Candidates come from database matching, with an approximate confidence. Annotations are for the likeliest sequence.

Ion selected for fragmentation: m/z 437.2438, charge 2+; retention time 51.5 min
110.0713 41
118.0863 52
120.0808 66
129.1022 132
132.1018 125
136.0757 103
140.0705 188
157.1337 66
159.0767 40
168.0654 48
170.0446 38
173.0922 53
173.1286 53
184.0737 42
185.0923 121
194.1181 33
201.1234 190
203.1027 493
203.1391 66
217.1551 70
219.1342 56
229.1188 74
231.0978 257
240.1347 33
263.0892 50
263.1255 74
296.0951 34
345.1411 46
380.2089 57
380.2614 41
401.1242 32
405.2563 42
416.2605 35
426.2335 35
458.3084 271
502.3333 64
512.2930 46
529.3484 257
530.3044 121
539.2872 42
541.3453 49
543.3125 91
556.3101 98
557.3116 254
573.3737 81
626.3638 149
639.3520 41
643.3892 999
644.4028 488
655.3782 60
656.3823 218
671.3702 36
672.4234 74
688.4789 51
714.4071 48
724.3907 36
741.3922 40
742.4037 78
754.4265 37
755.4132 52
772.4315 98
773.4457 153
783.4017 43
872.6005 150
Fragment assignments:
| m/z | ion |
|---|---|
| 132.10 | y1 +L |
| 458.31 | y4 +GLR |
| 529.35 | y5 +A |
| 643.39 | y6 +N |
| 772.43 | y7 +E |
| 231.10 | b2 +TE |
| 345.14 | b3 +N |
| 626.36 | y6-NH3 |
| 754.43 | y7-H2O |
| 203.10 | a2 |
Potential peptides: {"TENAGLRL": "95%"}
Modifications: none
Formula: C36H64N12O13
Calculated monoisotopic mass: 872.4716 Da
Precursor mass error: +1.7 ppm
Intensity explained: 38%
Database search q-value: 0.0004
Protein match: Prelamin-A/C (LMNA, P02545)
Species: Homo sapiens
Order not shown by the fragments: G5-R7

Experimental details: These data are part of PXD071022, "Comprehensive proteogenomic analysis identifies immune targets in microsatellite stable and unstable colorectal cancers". organism=Homo sapiens. The sample: material: primary tumor tissue (large intestine); clinical group: colorectal adenocarcinoma; extract: HLA class I peptides (W6/32 immunoprecipitation). Digestion protocol: none (no protease). These spectra were measured on Orbitrap Ascend.